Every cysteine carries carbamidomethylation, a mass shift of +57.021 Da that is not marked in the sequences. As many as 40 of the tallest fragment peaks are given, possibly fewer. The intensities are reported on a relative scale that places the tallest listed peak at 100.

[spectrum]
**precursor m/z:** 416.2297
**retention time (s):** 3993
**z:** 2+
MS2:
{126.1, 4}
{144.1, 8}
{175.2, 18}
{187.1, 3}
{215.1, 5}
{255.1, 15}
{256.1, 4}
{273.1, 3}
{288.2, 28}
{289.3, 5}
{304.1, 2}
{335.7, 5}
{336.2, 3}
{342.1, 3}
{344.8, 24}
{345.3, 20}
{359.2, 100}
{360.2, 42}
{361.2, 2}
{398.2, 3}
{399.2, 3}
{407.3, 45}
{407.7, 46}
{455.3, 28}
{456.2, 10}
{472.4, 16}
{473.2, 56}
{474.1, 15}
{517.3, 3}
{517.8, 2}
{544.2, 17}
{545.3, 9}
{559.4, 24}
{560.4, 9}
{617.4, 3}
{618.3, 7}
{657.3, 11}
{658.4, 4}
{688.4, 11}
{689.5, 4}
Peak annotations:
- y1 +R, 175.2
- y2 +L, 288.2
- y3 +A, 359.2
- y4 +L, 472.4
- y5 +S, 559.4
- y6 +E, 688.4
- y6++, 344.8
- b1 +(ac)-T, 144.1
- b2 +E, 273.1
- b4 +SL, 473.2
- b5 +A, 544.2
- b6 +L, 657.3
- b2-H2O, 255.1
- b3-H2O, 342.1
- y4-NH3 or b4-H2O, 455.3
- precursor-H2O++, 407.3
- b4 13C, 474.1
- y5 13C, 560.4
- b6 13C, 658.4
- y6 13C, 689.5
Ranking:
#1 (ac)-TESLALR: secure, 99%
Molecular formula: C35H62N10O13
Calculated mass: 830.4498 Da
Precursor mass error: -5.9 ppm
Intensity explained: 71%
Bonds covered: 6 of 6
From protein: Guanine nucleotide-binding protein subunit beta-like protein (AB1Y20_019284, A0AB34JS27)
Position in protein: 2-8
Neutral mass: 830.445 Da

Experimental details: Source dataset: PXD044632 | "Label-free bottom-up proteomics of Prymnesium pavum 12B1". Sample organism: Prymnesium parvum. Recorded for this sample: strain: 12B1; material: lyophilized cell pellet; extract: tryptic peptides (urea/SDS lysate). The proteins were cleaved with trypsin. Precursors were fragmented using CID; instrument: Orbitrap Fusion. Fragments were measured at unit resolution, so match them within 0.5 m/z.